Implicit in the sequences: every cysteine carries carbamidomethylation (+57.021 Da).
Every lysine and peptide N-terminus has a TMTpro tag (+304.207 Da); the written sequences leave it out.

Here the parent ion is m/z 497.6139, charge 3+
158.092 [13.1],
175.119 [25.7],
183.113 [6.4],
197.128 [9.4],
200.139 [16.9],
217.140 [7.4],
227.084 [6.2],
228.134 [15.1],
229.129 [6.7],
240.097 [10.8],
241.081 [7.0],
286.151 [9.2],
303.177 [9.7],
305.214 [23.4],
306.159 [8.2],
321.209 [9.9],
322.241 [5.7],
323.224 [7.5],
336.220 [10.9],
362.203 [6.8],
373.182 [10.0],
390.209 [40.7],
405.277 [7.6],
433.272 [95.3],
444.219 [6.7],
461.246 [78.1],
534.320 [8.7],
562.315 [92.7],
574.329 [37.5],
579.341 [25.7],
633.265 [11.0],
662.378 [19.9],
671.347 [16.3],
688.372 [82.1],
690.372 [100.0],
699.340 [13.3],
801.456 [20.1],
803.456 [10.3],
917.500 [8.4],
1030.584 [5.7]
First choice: QEQINLASGAR - 99%
Formula: C56[13C]7H108N18[15N]2O21
Monoisotopic mass: 1489.8173 Da
Share of listed intensity explained: 84%
Bond coverage: 9 of 10
Explained peaks:
158.092 [13.1] "y_1-NH3",
175.119 [25.7] "y_1",
183.113 [6.4] "n/a",
197.128 [9.4] "n/a",
200.139 [16.9] "int. IN-CO",
217.140 [7.4] "n/a",
227.084 [6.2] "n/a",
228.134 [15.1] "int. IN",
229.129 [6.7] "y_2-NH3",
240.097 [10.8] "n/a",
241.081 [7.0] "n/a",
286.151 [9.2] "y_3-NH3",
303.177 [9.7] "y_3",
305.214 [23.4] "tag ion",
306.159 [8.2] "n/a",
321.209 [9.9] "n/a",
322.241 [5.7] "n/a",
323.224 [7.5] "n/a",
336.220 [10.9] "n/a",
362.203 [6.8] "n/a",
373.182 [10.0] "y_4-NH3",
390.209 [40.7] "y_4",
405.277 [7.6] "a_1",
433.272 [95.3] "b_1",
444.219 [6.7] "y_5-NH3",
461.246 [78.1] "y_5",
534.320 [8.7] "a_2",
562.315 [92.7] "b_2",
574.329 [37.5] "y_6",
579.341 [25.7] "n/a",
633.265 [11.0] "n/a",
662.378 [19.9] "a_3",
671.347 [16.3] "y_7-NH3",
688.372 [82.1] "y_7",
690.372 [100.0] "b_3",
699.340 [13.3] "n/a",
801.456 [20.1] "y_8",
803.456 [10.3] "b_4",
917.500 [8.4] "b_5",
1030.584 [5.7] "b_6"

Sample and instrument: Digested with trypsin. Which instrument? Orbitrap Exploris 480. Peaks come from MaxQuant's processed lists, in which most multiply charged fragments are given as 1+.